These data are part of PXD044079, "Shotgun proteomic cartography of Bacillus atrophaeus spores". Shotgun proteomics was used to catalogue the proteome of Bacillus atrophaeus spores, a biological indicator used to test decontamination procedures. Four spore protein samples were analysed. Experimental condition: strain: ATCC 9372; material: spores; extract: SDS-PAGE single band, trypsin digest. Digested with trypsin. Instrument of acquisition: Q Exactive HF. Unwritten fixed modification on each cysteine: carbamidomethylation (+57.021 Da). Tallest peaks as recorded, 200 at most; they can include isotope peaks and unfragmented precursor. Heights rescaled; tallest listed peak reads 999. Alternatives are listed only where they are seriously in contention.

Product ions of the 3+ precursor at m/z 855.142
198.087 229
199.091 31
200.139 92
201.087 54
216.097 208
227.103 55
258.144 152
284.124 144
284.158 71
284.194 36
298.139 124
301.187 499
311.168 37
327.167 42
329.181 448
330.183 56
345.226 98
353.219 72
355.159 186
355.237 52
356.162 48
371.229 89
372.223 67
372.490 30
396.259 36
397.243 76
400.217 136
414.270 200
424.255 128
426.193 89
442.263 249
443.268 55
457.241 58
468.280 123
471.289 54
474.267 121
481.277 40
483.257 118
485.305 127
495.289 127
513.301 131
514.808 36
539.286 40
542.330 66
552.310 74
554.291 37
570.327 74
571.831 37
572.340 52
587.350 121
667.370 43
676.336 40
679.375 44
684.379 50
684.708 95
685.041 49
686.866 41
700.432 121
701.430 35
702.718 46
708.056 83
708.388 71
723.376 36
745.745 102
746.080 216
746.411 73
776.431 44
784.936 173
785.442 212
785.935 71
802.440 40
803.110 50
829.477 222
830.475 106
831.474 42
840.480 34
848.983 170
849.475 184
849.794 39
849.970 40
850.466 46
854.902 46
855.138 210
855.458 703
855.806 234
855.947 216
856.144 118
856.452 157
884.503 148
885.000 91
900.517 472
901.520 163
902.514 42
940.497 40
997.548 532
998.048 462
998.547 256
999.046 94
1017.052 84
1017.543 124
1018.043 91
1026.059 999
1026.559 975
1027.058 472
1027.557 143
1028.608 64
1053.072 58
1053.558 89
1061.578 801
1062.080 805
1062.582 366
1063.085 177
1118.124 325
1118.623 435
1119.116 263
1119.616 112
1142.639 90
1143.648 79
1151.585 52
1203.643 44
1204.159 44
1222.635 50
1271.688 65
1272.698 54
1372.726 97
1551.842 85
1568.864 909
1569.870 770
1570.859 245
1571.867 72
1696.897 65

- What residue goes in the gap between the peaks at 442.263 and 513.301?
  The gap equals 71.038 and corresponds to alanine (A), which has a residue mass of 71.037.

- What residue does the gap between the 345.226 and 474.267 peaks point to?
  Subtraction gives 129.041, which matches the residue mass of glutamate (E) (129.043).

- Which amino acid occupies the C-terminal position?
  The residue is arginine (R).

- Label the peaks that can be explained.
  1026.059 [y19(2+)], 1026.559 [y19(2+) isotope], 1568.864 [y14], 1062.080 [y20(2+) isotope], 1061.578 [y20(2+)], 1569.870 [y14 isotope], 997.548 [y18(2+)], 301.187 [a4], 900.517 [y8], 1027.058 [y19(2+) 2nd isotope], 998.048 [y18(2+) isotope], 329.181 [b4], 1118.623 [y21(2+) isotope], 1062.582 [y20(2+) 2nd isotope], 1118.124 [y21(2+)], 1119.116 [y21(2+) 2nd isotope], 998.547 [y18(2+) 2nd isotope], 442.263 [b5], 198.087 [b3-18], 829.477 [y7], 785.442 [y14(2+) isotope], 855.138 [parent(3+)], 216.097 [b3], 414.270 [a5], 355.159 [int AGPE], 1063.085 [y20(2+) 3rd isotope], 784.936 [y14(2+)], 848.983 [y15(2+)], 901.520 [y8 isotope], 258.144 [int SGL], 884.503 [y16(2+)], 284.124 [int GPE], 1027.557 [y19(2+) 3rd isotope], 513.301 [b6], 424.255 [b5-18], 495.289 [b6-18], 485.305 [a6], 1017.543 [y19-17(2+)], 298.139 [int PEA], 587.350 [y5], 700.432 [y6], 474.267 [y4], 1119.616 [y21(2+) 3rd isotope], 830.475 [y7 isotope], 345.226 [y3], 1372.726 [y12], 999.046 [y18(2+) 3rd isotope], 200.139 [int AK], 885.000 [y16(2+) isotope], 1018.043 [y19-17(2+) isotope], 1142.639 [y10], 371.229 [int SGLL], 1551.842 [y14-17], 1017.052 [y19-18(2+)], 1143.648 [y10 isotope], 570.327 [b7], 552.310 [b7-18], 542.330 [a7], 1271.688 [y11], 1028.608 [y9], 457.241 [y4-17], 1053.072 [y20-17(2+)], 330.183 [b4 isotope], 443.268 [b5 isotope], 227.103 [int PE], 1272.698 [y11 isotope], 201.087 [int EA], 356.162 [int AGPE isotope], 776.431 [y14-17(2+)], 667.370 [b8], 831.474 [y7 2nd isotope], 686.866 [y12(2+)], 940.497 [y17-17(2+)], 571.831 [y10(2+)], 311.168 [b4-18], 284.194 [int GLL], 396.259 [int AKPV], 514.808 [y9(2+)], 701.430 [y6 isotope], 840.480 [y15-17(2+)], 199.091 [b3-18 isotope]

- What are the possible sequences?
  1) ASGLLAGPEAKPVTENKAELIEAVR: 0.99

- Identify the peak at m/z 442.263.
  The peak at m/z 442.263 is the ion b5, which here means the first 5 residues (ASGLL), charge 1+.